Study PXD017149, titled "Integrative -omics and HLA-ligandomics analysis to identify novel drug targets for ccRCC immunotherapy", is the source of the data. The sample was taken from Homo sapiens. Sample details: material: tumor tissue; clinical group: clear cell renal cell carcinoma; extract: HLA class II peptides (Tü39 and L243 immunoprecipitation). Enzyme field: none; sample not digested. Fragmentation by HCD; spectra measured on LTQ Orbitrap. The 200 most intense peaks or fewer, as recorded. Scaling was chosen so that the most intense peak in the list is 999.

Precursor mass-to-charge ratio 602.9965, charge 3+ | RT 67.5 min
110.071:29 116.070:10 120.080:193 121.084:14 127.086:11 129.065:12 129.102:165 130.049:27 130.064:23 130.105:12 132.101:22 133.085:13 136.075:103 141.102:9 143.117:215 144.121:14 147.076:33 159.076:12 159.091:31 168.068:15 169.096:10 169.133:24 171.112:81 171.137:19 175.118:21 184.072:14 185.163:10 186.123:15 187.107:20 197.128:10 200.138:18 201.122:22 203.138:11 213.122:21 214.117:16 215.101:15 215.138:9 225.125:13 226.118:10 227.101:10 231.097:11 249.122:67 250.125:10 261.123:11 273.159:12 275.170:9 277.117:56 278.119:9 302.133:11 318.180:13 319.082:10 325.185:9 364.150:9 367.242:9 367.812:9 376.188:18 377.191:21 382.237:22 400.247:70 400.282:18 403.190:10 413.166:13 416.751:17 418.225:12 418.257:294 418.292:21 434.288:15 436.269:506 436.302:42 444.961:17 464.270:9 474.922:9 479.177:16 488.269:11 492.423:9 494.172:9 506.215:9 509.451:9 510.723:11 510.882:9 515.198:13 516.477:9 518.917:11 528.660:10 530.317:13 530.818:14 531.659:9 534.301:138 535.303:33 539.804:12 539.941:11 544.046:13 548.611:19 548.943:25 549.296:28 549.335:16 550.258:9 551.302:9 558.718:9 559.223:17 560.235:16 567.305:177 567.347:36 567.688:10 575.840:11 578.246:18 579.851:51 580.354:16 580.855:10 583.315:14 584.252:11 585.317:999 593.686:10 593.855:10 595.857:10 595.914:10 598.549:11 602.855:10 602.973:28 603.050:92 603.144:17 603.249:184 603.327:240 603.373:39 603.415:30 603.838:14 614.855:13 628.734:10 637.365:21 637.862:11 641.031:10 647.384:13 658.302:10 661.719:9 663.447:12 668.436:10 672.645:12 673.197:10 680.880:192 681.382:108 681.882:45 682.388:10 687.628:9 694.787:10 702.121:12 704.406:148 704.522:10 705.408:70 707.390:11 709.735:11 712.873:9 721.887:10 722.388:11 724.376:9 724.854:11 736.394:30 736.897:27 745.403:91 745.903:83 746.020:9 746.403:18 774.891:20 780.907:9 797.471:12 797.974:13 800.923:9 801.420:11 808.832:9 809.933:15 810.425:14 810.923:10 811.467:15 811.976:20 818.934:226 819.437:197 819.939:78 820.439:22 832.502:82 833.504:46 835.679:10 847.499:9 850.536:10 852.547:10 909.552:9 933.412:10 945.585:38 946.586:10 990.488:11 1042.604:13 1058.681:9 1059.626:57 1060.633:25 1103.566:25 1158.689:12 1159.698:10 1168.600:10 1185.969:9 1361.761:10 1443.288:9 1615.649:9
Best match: AVFESDVNLKGIPVYR
Assignment confidence: 99%
Also possible: none close
Modified residues: none | Elemental formula: C83H131N21O24 | Matched intensity: 37% | Bonds covered: 12 of 15 | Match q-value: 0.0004 | Protein's organism: Homo sapiens | Precursor neutral mass: 1805.968 Da | Order not shown by the fragments: A1-V2, P13-Y15
Peak assignments: y14²⁺ = 818.934, a2 = 143.117, y14²⁺ 13C = 819.437, F immonium = 120.080, y12²⁺ = 680.880, y6 = 704.406, y4 = 534.301, y12²⁺ 13C = 681.382, Y immonium = 136.075, y13²⁺ = 745.403, y13²⁺ 13C = 745.903, y7 = 832.502, b2 = 171.112, y14²⁺ 13C2 = 819.939, y6 13C = 705.408, y9 = 1059.626, y10²⁺ = 579.851, y7 13C = 833.504, y12²⁺ 13C2 = 681.882, y8 = 945.585, y4 13C = 535.303, y13-H2O²⁺ = 736.394, y13-H2O²⁺ 13C = 736.897, y9 13C = 1060.633, b10 = 1103.566, y14²⁺ 13C3 = 820.439, y1 = 175.118, y11²⁺ = 637.365, y13²⁺ 13C2 = 746.403, VFE internal = 376.188, y7²⁺ = 416.751, y10²⁺ 13C = 580.354, FESD internal = 479.177, y14-H2O²⁺ = 809.933, y9²⁺ 13C = 530.818, y14-NH3²⁺ = 810.425, a2 13C = 144.121, F immonium 13C = 121.084, y9²⁺ = 530.317, y9-NH3 = 1042.604, y5 = 647.384, b3 = 318.180, y10 = 1158.689, SDV internal = 302.133, y11²⁺ 13C = 637.862, y10²⁺ 13C2 = 580.855, y8 13C = 946.586, y10 13C = 1159.698, y14-NH3²⁺ 13C = 810.923, y12²⁺ 13C3 = 682.388, FES internal = 364.150